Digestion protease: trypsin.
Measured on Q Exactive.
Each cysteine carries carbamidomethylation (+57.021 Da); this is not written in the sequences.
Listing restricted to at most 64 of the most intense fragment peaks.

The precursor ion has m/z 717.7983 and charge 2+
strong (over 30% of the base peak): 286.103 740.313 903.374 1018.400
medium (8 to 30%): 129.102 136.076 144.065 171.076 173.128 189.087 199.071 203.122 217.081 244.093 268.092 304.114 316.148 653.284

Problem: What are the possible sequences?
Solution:
1. DTSLDYSGNFCR: 0.99

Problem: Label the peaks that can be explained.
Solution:
ion	m/z
imm. Y	136.076
a2	189.087
b2-H2O	199.071
b2	217.081
b3-H2O	286.103
b3	304.114
int(SLD)	316.148
y5	653.284
y6	740.313
y7	903.374
y8	1018.400

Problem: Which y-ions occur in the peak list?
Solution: y5, y6, y7 and y8.